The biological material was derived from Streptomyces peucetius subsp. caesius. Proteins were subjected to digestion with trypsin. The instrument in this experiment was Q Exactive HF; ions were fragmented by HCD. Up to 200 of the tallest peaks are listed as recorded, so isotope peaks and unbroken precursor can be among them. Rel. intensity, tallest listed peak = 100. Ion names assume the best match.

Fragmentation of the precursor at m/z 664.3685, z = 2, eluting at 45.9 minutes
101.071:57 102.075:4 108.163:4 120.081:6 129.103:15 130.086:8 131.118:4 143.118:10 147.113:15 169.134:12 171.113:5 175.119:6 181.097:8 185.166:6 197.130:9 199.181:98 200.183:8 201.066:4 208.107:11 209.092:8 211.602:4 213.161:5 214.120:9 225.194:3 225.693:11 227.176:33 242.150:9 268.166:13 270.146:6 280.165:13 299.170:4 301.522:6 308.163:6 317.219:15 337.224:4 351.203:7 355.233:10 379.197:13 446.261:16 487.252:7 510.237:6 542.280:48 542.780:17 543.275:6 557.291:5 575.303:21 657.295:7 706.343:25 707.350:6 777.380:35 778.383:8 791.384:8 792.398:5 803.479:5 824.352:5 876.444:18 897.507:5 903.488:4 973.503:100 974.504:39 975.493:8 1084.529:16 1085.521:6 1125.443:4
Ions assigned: 147.113 = y1; 317.219 = y3; 446.261 = y4; 575.303 = y5; 706.343 = y6; 777.380 = y7; 876.444 = y8; 973.503 = y9; 487.252 = y9^2; 227.176 = b2; 355.233 = b3; 129.103 = y1-H2O; 130.086 = y1-NH3; 557.291 = y5-H2O; 1084.529 = y10-NH3; 542.280 = y10-H2O^2; 337.224 = b3-H2O; 199.181 = a2; 143.118 = VA-CO internal; 169.134 = PV-CO internal; 171.113 = VA internal; 197.130 = PV internal; 242.150 = IQ internal; 268.166 = PVA internal; 657.295 = PVAMEE internal; 101.071 = immonium Q; 102.075 = immonium Q+i; 200.183 = a2+i; 542.780 = y10-H2O^2+i; 707.350 = y6+i; 778.383 = y7+i; 974.504 = y9+i
Assignment: LIQPVAMEEGLK
Conf.: 0.99
Mods: none; Formula: C59H102N14O18S; Share of listed intensity explained: 77%; Bonds covered: 9 of 11; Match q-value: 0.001; Source protein: Elongation factor Tu (tuf, A0ABY6ICY7); Location: 366-377; Taxon: Streptomyces peucetius; Neutral mass: 1326.722 Da; Peptide ends: one end was not made by the enzyme